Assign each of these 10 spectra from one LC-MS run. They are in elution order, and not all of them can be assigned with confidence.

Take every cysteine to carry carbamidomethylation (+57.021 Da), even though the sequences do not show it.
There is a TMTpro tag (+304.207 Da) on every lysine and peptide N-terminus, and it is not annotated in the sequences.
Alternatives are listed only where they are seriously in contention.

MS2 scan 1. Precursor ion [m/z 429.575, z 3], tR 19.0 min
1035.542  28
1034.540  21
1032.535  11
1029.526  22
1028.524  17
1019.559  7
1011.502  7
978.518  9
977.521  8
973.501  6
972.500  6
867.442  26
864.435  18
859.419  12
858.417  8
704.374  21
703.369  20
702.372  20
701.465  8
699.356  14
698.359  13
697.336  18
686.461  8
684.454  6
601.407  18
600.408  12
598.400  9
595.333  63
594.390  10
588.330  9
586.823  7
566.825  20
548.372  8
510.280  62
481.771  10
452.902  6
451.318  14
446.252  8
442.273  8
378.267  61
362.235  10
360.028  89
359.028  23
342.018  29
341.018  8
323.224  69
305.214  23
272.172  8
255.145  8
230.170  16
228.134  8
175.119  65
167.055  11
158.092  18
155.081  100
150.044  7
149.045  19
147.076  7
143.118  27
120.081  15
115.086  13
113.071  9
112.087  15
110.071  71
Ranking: no reliable match
Neutral mass: 1285.703 Da

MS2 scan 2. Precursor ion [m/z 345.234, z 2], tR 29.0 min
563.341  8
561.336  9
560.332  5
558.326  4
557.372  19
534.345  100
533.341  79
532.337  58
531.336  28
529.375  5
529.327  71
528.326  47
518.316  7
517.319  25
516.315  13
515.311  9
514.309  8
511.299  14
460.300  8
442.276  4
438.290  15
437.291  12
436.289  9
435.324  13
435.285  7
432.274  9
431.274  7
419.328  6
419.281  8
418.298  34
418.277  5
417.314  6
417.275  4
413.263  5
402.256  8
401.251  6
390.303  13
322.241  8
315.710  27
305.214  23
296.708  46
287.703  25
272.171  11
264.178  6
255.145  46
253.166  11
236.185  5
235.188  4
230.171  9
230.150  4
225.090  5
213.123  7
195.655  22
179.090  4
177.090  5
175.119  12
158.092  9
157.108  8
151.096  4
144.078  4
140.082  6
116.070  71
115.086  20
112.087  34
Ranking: unidentified
Neutral mass: 688.453 Da

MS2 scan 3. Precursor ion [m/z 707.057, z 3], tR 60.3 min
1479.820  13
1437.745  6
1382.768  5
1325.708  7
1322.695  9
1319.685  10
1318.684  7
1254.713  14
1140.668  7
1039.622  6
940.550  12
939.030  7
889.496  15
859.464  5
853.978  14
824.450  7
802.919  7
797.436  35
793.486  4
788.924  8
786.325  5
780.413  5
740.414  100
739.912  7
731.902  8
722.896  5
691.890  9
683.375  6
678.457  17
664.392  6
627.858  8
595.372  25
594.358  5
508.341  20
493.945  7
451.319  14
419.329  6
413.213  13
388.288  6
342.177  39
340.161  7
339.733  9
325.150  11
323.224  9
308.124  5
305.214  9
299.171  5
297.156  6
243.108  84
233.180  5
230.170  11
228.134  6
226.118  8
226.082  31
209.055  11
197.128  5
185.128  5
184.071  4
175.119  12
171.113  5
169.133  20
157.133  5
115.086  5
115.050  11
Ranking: unassigned
Neutral mass: 2118.149 Da

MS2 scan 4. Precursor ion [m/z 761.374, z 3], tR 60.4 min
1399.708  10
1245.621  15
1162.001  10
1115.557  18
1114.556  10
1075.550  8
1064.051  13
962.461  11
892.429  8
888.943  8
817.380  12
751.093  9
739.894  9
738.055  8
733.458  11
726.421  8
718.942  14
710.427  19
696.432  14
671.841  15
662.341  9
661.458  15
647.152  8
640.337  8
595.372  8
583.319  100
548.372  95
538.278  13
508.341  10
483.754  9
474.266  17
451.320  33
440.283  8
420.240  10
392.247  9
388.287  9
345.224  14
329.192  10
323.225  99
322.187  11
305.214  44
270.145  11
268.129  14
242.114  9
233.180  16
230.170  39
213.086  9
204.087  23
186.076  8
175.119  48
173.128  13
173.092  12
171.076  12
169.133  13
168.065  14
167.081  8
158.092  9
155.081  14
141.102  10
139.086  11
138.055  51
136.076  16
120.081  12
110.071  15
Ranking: no confident match
Neutral mass: 2281.100 Da

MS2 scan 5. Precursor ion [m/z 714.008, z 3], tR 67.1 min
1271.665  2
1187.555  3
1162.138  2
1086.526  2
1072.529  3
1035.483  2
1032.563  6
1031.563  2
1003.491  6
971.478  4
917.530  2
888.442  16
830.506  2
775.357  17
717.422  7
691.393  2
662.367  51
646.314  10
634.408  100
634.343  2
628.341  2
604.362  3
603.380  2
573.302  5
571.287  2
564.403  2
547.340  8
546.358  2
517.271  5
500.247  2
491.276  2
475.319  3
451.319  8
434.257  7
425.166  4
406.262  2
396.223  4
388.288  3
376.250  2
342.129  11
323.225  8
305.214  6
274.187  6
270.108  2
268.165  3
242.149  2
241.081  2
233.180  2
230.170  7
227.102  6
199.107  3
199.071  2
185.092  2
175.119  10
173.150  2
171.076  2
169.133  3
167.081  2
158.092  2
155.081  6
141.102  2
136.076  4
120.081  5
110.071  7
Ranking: no peptide assigned
Neutral mass: 2139.002 Da

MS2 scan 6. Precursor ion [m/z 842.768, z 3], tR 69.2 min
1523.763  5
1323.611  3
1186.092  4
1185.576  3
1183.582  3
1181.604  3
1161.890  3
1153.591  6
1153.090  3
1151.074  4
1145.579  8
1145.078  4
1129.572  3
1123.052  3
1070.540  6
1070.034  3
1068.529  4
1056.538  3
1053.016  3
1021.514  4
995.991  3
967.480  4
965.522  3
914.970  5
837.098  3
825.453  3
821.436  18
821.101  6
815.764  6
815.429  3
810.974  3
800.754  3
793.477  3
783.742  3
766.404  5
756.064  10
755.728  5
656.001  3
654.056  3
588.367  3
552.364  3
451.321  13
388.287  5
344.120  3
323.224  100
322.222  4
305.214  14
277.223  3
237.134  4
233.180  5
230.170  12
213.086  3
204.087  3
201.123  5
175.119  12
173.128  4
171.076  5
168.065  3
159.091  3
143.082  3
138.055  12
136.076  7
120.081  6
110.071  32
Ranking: not identified
Neutral mass: 2525.282 Da

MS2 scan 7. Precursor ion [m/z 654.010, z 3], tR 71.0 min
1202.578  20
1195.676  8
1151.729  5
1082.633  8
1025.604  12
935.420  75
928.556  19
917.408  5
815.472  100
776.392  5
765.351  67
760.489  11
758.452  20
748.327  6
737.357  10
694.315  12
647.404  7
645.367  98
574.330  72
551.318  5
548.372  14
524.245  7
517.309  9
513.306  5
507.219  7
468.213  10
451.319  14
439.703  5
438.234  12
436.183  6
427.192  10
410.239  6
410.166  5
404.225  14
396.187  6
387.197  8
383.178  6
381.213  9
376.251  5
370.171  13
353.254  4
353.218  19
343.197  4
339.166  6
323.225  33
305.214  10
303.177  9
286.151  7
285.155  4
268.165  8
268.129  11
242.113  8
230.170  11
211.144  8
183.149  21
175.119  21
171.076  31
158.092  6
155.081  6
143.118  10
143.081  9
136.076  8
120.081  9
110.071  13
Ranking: none found
Neutral mass: 1959.008 Da

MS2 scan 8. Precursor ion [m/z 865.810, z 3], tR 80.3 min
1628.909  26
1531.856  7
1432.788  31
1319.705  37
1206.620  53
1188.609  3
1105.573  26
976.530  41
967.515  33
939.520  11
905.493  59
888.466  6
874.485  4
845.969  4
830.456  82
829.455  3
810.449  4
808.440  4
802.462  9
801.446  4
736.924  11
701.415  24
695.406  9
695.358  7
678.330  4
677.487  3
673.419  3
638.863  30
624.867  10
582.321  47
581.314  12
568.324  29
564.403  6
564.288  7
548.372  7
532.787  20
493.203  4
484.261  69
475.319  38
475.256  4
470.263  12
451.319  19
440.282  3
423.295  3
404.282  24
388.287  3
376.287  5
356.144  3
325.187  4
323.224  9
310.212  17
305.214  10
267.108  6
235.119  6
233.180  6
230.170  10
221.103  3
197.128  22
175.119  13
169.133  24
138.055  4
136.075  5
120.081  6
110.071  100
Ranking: no peptide assigned
Neutral mass: 2594.408 Da

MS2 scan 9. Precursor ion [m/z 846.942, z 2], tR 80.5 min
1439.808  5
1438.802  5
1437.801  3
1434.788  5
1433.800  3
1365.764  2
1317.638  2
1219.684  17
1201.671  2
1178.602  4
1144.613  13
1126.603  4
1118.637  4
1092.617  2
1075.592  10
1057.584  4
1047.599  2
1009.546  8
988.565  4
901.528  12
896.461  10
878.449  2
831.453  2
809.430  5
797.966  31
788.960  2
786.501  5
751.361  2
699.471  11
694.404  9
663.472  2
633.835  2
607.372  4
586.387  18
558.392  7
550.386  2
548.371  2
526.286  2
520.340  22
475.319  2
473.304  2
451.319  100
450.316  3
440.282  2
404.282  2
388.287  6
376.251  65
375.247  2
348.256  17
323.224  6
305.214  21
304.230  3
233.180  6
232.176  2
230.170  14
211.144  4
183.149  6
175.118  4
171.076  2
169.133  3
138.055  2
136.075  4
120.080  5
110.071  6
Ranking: no reliable match
Neutral mass: 1691.869 Da

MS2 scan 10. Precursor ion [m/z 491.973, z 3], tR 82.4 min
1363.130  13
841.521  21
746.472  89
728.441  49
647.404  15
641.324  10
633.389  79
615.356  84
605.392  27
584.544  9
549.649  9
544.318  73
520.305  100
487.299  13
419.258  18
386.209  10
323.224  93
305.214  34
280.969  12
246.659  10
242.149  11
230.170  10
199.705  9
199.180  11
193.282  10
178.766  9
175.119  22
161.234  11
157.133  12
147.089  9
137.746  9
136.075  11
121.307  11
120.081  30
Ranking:
1. NTLLIAGLQAR (confidence 99%)
Intensity explained: 66%
Source protein: Dolichyl-diphosphooligosaccharide--protein glycosyltransferase 48 kDa subunit (DDOST, P39656)
Neutral mass: 1472.897 Da
Interpreted peaks: y1 at 175.119, internal-LQ at 242.149, cleaved tag at 305.214, b1 at 419.258, y4 at 487.299, b2 at 520.305, y5 at 544.318, a3 at 605.392, y6 at 615.356, b3 at 633.389, y7 at 728.441, b4 at 746.472, y8 at 841.521

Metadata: Source organism: Homo sapiens. Proteolysis was carried out with trypsin. Precursors were fragmented using HCD; instrument: Orbitrap Exploris 480.